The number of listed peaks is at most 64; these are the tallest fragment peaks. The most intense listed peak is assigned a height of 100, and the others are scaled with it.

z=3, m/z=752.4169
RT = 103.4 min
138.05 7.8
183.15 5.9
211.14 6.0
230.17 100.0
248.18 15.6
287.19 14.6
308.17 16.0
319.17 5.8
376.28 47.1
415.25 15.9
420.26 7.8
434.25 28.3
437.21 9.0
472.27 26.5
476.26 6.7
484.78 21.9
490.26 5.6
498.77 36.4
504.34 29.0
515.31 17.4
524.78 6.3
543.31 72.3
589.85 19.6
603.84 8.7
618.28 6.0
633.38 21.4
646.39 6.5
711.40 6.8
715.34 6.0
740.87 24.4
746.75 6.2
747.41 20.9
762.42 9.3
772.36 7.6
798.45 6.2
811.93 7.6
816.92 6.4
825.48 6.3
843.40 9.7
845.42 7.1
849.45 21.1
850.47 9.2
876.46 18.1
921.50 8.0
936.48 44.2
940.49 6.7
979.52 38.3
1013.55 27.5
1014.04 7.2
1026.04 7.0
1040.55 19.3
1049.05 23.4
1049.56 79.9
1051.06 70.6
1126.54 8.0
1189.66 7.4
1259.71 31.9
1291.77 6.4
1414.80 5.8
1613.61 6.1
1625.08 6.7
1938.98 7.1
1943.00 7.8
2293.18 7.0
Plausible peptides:
- (+229.16)-GQGAPAREPIISSEEQK(+229.16)	99%
Modifications: a TMT 6/10/11-plex tag on the N-terminus and a TMT 6/10/11-plex tag on K17 | Chemical formula: C91[13C]8H165N25[15N]2O32 | Calculated monoisotopic mass: 2254.2323 Da | Mass error: -1.5 ppm | Protein match: Cilia- and flagella-associated protein 298 (CFAP298, P57076) | Position in protein: 224-240 | Precursor neutral mass: 2254.229 Da
Fragment ions:
138.05 7.8 unknown
183.15 5.9 int PI-28
211.14 6.0 int PI
230.17 100.0 intact tag
248.18 15.6 unknown
287.19 14.6 b1
308.17 16.0 unknown
319.17 5.8 unknown
376.28 47.1 y1
415.25 15.9 b2
420.26 7.8 unknown
434.25 28.3 b7^2
437.21 9.0 unknown
472.27 26.5 b3
476.26 6.7 unknown
484.78 21.9 unknown
490.26 5.6 b8-17^2
498.77 36.4 b8^2
504.34 29.0 y2
515.31 17.4 a4
524.78 6.3 unknown
543.31 72.3 b4
589.85 19.6 unknown
603.84 8.7 b10^2
618.28 6.0 unknown
633.38 21.4 y3
646.39 6.5 unknown
711.40 6.8 b6
715.34 6.0 unknown
740.87 24.4 unknown
746.75 6.2 unknown
747.41 20.9 b13^2
762.42 9.3 y4
772.36 7.6 unknown
798.45 6.2 unknown
811.93 7.6 b14^2
816.92 6.4 unknown
825.48 6.3 unknown
843.40 9.7 unknown
845.42 7.1 unknown
849.45 21.1 y5
850.47 9.2 b7-17
876.46 18.1 b15^2
921.50 8.0 unknown
936.48 44.2 y6
940.49 6.7 b16^2
979.52 38.3 b8-17
1013.55 27.5 unknown
1014.04 7.2 unknown
1026.04 7.0 unknown
1040.55 19.3 unknown
1049.05 23.4 unknown
1049.56 79.9 y7
1051.06 70.6 unknown
1126.54 8.0 unknown
1189.66 7.4 b10-17
1259.71 31.9 y9
1291.77 6.4 unknown
1414.80 5.8 unknown
1613.61 6.1 unknown
1625.08 6.7 unknown
1938.98 7.1 unknown
1943.00 7.8 unknown
2293.18 7.0 unknown

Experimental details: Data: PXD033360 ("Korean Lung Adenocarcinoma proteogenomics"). The origin of the sample is Homo sapiens. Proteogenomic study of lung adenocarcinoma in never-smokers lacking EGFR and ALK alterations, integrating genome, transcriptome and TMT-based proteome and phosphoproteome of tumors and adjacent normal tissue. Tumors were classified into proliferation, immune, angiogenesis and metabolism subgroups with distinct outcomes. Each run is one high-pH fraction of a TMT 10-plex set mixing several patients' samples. Proteolysis was carried out with trypsin. Spectra from Q Exactive, fragmentation method HCD.